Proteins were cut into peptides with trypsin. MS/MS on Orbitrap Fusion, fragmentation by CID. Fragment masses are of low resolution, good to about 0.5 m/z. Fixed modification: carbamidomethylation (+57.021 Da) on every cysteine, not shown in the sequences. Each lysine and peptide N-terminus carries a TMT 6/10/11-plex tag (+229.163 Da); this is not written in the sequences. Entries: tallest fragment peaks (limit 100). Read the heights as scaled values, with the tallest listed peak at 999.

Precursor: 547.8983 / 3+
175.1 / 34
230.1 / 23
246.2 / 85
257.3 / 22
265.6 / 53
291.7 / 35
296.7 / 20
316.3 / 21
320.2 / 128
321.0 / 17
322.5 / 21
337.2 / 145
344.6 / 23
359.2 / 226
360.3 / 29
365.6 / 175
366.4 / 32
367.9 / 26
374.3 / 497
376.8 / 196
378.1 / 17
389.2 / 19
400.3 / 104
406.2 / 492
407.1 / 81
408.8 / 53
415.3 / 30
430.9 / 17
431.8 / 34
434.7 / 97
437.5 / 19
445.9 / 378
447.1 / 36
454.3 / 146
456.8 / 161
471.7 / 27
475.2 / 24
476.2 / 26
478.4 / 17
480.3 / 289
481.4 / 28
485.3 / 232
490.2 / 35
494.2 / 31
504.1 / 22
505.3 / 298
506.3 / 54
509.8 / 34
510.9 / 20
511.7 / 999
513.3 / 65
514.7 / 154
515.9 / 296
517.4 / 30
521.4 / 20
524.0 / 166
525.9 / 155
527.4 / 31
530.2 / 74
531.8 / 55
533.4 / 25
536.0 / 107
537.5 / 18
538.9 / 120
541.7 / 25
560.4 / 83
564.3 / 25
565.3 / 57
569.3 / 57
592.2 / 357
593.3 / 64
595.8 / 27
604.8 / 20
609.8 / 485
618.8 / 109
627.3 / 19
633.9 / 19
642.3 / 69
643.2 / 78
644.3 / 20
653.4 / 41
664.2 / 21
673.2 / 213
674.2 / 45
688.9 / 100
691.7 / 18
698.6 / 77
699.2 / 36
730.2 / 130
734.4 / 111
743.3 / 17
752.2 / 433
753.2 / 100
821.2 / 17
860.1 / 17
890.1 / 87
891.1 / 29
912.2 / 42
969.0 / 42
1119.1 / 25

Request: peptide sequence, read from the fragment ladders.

Converting the precursor at m/z 547.8983 (3+) to neutral mass gives 1640.673 Da.

y ions read from the C-terminal end; the starting point is water plus a proton (19.018):
y1 175.1: +156.1 = R
y2 246.2: +71.1 = A
y3 406.2: +160.0 = C(+57.02)
y4 505.3: +99.1 = V
y5 592.2: +86.9 = S
y6 752.2: +160.0 = C(+57.02)
y7 912.2: +160.0 = C(+57.02)
Gap between the last y ion and the whole peptide (MH+): 729.5 = residues left unassigned

With a proton (1.007) as the starting point, the b ladder from the N-terminus reads:
b1 359.2: +358.2 = E with the terminal +229.16
b3 513.3: +154.1 = a gap (could be G + P, in either order)
b4 673.2: +159.9 = C(+57.02)
b5 730.2: +57.0 = G
b6 890.1: +159.9 = C(+57.02)

Partial sequence: E(154.1 Da)CGCCSVCAR.

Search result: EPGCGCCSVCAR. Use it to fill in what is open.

154.1 = PG (calculated 154.074)
The whole peptide comes to 1640.673 Da, against 1640.673 measured.

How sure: very strong, 99%
Peaks accounted for: 175.1 -> y1; 246.2 -> y2; 337.2 -> b4^2; 359.2 -> b1; 360.3 -> b1 iso1; 376.8 -> y6^2; 406.2 -> y3; 407.1 -> y3 iso1; 445.9 -> b6^2; 456.8 -> y7^2; 485.3 -> y8^2 or a3; 505.3 -> y4; 506.3 -> y4 iso1; 513.3 -> b3; 525.9 -> b7^2; 560.4 -> b8-H2O^2; 565.3 -> y9^2; 569.3 -> b8^2; 592.2 -> y5; 593.3 -> y5 iso1; 609.8 -> b9-H2O^2; 618.8 -> b9^2; 642.3 -> y11^2; 673.2 -> b4; 674.2 -> b4 iso1; 730.2 -> b5; 734.4 -> b11^2; 752.2 -> y6; 753.2 -> y6 iso1; 890.1 -> b6; 891.1 -> b6 iso1; 912.2 -> y7